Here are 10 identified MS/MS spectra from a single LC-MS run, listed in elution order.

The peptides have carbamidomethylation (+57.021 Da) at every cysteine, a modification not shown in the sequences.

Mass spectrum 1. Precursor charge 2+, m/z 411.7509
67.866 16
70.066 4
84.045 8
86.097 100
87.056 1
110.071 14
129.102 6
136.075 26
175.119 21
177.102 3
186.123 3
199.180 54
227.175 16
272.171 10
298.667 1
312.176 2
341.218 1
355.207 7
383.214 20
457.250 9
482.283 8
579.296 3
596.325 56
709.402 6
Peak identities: 175.119 -> y1, 312.176 -> y2, 383.214 -> y3, 482.283 -> y4, 596.325 -> y5, 298.667 -> y5++, 709.402 -> y6, 355.207 -> y6++, 227.175 -> b2, 341.218 -> b3, 579.296 -> y5-NH3, 199.180 -> a2, 86.097 -> imm(L/I), 87.056 -> imm(N), 110.071 -> imm(H)
Best candidate: LLNVAHR (confident)
Calculated mass: 821.4872 Da
Backbone bonds with an ion: 6 of 6
Order taken from the database: none

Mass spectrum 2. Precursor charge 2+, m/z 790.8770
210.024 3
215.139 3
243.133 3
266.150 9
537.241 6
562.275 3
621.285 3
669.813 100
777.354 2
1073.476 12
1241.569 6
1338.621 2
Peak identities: 562.275 -> y5, 1073.476 -> y10, 537.241 -> y10++, 1241.569 -> y12, 621.285 -> y12++, 1338.621 -> y13, 669.813 -> y13++, 243.133 -> b2, 215.139 -> a2, 266.150 -> int PPA
Best candidate: ELPPAPQGNDLGCGR (probable)
Calculated mass: 1579.7413 Da
Backbone bonds with an ion: 4 of 14
Order taken from the database: E1-L2, P4-A5, P6-D10, L11-R15

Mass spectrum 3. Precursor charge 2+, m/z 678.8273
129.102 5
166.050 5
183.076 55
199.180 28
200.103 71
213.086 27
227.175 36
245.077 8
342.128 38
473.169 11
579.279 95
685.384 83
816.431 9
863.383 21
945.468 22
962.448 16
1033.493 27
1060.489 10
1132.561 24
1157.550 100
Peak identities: 685.384 -> y7, 816.431 -> y8, 945.468 -> y9, 1060.489 -> y10, 1157.550 -> y11, 579.279 -> y11++, 200.103 -> b2, 129.102 -> y1-H2O, 183.076 -> b2-NH3, 213.086 -> int PD, 245.077 -> int DE, 342.128 -> int PDE, 473.169 -> int PDEM
Best candidate: AQPDEMPELAAGK (probable)
Calculated mass: 1355.6391 Da
Backbone bonds with an ion: 5 of 12
Order taken from the database: A1-Q2, P7-K13

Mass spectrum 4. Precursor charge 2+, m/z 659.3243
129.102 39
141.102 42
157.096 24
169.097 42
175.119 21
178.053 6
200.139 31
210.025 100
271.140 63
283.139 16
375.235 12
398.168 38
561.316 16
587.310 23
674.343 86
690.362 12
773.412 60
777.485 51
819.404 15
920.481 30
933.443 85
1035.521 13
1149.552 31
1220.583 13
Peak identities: 175.119 -> y1, 375.235 -> y3, 587.310 -> y5, 674.343 -> y6, 773.412 -> y7, 920.481 -> y8, 1035.521 -> y9, 1149.552 -> y10, 1220.583 -> y11, 169.097 -> b2, 283.139 -> b3, 398.168 -> b4, 141.102 -> a2
Best candidate: PANDFVSPDSIR (confident)
Calculated mass: 1316.6361 Da
Backbone bonds with an ion: 9 of 11
Order taken from the database: P8-D9, S10-I11
Further peaks fit a co-eluting peptide: GVNINEEGVMVR (2+), giving 157.096 -> b2, 271.140 -> b3, 561.316 -> y5, 690.362 -> y6, 819.404 -> y7, 933.443 -> y8

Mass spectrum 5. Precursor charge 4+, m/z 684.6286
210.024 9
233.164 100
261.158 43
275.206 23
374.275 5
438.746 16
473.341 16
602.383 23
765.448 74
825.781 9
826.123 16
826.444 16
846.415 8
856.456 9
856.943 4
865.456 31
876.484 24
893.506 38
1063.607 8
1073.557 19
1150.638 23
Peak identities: 275.206 -> y2, 374.275 -> y3, 473.341 -> y4, 602.383 -> y5, 765.448 -> y6, 893.506 -> y7, 1063.607 -> y9, 1150.638 -> y10, 825.781 -> y23+++, 261.158 -> b2, 865.456 -> b17++, 876.484 -> y7-NH3, 438.746 -> y7-NH3++, 856.456 -> b17-H2O++, 856.943 -> b17-NH3++, 233.164 -> a2, 826.123 -> y23+++ iso1
Best candidate: FLEENAKKPGVVTTASGLQYEVVKK (probable)
Calculated mass: 2734.4905 Da
Backbone bonds with an ion: 10 of 24
Order taken from the database: F1-L2, E3-A15

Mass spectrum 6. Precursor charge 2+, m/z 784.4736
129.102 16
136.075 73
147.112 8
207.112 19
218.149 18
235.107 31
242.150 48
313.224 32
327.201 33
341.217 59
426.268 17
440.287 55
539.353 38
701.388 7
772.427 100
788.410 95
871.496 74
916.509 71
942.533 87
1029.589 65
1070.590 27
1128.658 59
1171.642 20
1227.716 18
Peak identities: 147.112 -> y1, 218.149 -> y2, 788.410 -> y8, 916.509 -> y9, 1029.589 -> y10, 1128.658 -> y11, 1227.716 -> y12, 242.150 -> b3, 341.217 -> b4, 440.287 -> b5, 539.353 -> b6, 129.102 -> y1-H2O, 313.224 -> y3-H2O, 327.201 -> int GAVV
Best candidate: IGAVVVLKGGDVELAK (confident)
Calculated mass: 1566.9345 Da
Backbone bonds with an ion: 8 of 15
Order taken from the database: I1-A3, G9-L14
Further peaks fit a co-eluting peptide: AYYTQAVAQDVALR (2+), giving 235.107 -> b2, 701.388 -> y6, 772.427 -> y7, 871.496 -> y8, 942.533 -> y9, 1070.590 -> y10, 1171.642 -> y11

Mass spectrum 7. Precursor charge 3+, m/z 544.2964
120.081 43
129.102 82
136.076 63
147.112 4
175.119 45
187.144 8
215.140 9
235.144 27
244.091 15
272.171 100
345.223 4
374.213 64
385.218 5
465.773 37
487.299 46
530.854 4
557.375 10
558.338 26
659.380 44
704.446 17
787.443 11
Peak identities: 175.119 -> y1, 374.213 -> y4, 487.299 -> y5, 558.338 -> y6, 659.380 -> y7, 787.443 -> y8, 385.218 -> y8-H2O++
Best candidate: ETASQLTLQTALGAAR (probable)
Calculated mass: 1629.8686 Da
Backbone bonds with an ion: 6 of 15
Order taken from the database: E1-L8, G13-A15

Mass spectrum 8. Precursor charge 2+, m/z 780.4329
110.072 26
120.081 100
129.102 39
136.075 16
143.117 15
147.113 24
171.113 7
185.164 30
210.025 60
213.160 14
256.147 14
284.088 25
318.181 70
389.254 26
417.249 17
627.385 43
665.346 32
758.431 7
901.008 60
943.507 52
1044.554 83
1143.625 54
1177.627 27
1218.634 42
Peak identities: 147.113 -> y1, 627.385 -> y6, 758.431 -> y7, 943.507 -> y9, 1044.554 -> y10, 1143.625 -> y11, 171.113 -> b2, 318.181 -> b3, 417.249 -> b4, 129.102 -> y1-H2O, 143.117 -> a2, 389.254 -> a4, 120.081 -> imm(F)
Best candidate: LGFVVTGQMPQVGVK (confident)
Calculated mass: 1558.8541 Da
Backbone bonds with an ion: 8 of 14
Order taken from the database: L1-G2, G7-Q8, P10-V14

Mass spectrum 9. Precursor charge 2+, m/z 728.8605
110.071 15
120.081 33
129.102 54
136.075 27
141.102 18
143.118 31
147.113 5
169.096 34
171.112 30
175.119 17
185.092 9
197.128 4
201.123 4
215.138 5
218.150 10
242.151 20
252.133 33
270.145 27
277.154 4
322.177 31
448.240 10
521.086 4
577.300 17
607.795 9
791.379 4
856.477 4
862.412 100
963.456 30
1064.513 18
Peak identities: 147.113 -> y1, 218.150 -> y2, 448.240 -> y4, 862.412 -> y7, 963.456 -> y8, 1064.513 -> y9, 322.177 -> b3, 129.102 -> y1-H2O, 201.123 -> y2-NH3, 607.795 -> y11-H2O++, 577.300 -> b6-H2O, 197.128 -> a2, 252.133 -> int PAT-H2O, 270.145 -> int PAT
Best candidate: [Gln->pyro-Glu]-QLPATTPWMTEAK (confident)
Calculated mass: 1455.7068 Da
Backbone bonds with an ion: 7 of 12
Order taken from the database: Q1-P3, P7-M9, T10-E11

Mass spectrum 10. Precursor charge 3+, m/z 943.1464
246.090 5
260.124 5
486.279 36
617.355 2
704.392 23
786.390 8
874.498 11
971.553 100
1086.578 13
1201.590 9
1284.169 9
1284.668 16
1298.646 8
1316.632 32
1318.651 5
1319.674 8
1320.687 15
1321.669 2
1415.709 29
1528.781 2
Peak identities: 617.355 -> y5, 704.392 -> y6, 874.498 -> y8, 971.553 -> y9, 486.279 -> y9++, 1086.578 -> y10, 1201.590 -> y11, 1316.632 -> y12, 1415.709 -> y13, 1528.781 -> y14, 1284.668 -> y24++, 260.124 -> b3, 1318.651 -> b26-NH3++
Best candidate: TGTANNAEGEKILIVDDDPGLSSLLER (probable); TGTPNTAEGDKILIVDDDPGLSSLLER at M+1 (unlikely)
Calculated mass: 2826.4247 Da
Backbone bonds with an ion: 10 of 26
Order taken from the database: T1-T3, A4-L13, G20-L21, S23-R27

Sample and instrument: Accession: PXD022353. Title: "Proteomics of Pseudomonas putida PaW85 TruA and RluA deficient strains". The biological source of the sample is Pseudomonas putida KT2440. Experimental condition: strain: PaW85 (KT2440 isogenic); material: whole cells; genotype: rluA deletion; medium: M9 glucose + casamino acids; time: mid-log phase. The protein sample was treated with trypsin for digestion. Analysis was carried out on LTQ Orbitrap XL.